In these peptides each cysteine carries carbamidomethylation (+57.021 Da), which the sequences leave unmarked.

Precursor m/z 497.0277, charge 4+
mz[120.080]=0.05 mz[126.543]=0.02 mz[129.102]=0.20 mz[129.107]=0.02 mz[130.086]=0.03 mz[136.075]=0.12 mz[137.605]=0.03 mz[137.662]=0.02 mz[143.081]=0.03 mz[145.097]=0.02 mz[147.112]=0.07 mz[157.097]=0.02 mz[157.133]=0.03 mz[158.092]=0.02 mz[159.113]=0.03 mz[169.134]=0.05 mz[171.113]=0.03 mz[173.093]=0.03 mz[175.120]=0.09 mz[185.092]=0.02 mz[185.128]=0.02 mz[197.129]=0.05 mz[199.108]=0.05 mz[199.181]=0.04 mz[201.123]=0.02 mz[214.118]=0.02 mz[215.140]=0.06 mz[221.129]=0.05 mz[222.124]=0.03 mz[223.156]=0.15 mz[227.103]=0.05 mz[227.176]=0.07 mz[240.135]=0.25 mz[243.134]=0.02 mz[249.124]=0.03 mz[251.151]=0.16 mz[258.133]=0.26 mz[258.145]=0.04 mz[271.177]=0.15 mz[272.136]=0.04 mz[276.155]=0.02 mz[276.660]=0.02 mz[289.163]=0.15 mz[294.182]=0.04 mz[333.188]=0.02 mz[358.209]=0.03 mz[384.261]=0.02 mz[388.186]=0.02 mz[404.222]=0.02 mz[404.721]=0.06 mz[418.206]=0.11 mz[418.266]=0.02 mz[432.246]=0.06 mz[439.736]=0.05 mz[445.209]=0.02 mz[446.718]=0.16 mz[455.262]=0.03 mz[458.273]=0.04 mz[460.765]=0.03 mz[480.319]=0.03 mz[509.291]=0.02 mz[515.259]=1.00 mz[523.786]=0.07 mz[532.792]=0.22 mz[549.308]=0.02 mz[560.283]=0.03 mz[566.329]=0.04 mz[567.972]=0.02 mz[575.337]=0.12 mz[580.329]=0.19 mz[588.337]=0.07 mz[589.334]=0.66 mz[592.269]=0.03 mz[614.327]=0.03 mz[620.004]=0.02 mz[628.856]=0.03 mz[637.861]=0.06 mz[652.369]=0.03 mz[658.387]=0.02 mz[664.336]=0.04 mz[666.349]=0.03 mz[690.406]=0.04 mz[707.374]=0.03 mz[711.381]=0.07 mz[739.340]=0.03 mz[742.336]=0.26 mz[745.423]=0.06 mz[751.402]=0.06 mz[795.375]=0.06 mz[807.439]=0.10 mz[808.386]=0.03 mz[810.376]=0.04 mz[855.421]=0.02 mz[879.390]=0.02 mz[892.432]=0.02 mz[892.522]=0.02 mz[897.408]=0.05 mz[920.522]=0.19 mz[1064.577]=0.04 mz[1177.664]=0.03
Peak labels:
* 175.12 = y1 +R
* 289.16 = y2 +N
* 418.21 = y3 +E
* 515.26 = y4 +P
* 258.13 = y4²⁺
* 614.33 = y5 +V
* 711.38 = y6 +P
* 404.72 = y7²⁺ +P
* 258.15 = b2 +EK
* 1064.58 = b9
* 532.79 = b9²⁺
* 1177.66 = b10 +I
* 589.33 = b10²⁺
* 637.86 = b11²⁺ +P
* 158.09 = y1-NH3
* 272.14 = y2-NH3
* 807.44 = y14-NH3²⁺
* 240.14 = b2-H2O
* 523.79 = b9-H2O²⁺
* 580.33 = b10-H2O²⁺
* 628.86 = b11-H2O²⁺
* 169.13 = PV-CO internal
* 197.13 = PV internal
* 199.11 = PE-CO internal
* 215.14 = EI-CO internal
* 227.10 = PE internal
* 243.13 = EI internal
* 294.18 = PPV internal
Candidates, best first:
* EKPVVRPEEIPPVPENR - very high, 99%
Error: +3.8 ppm; Backbone bonds with an ion: 9 of 16; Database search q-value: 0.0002; Source protein: NK-tumor recognition protein (NKTR, P30414); Precursor neutral mass: 1984.082 Da

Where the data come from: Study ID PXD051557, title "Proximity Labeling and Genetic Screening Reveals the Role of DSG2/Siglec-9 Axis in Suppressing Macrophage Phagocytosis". Taxonomy: Homo sapiens. Conditions of this sample: strain: A375 melanoma cell line; material: cells; extract: streptavidin enrichment of biotinylated proteins. enzyme=trypsin. Instrument: Q Exactive (fragmentation by HCD).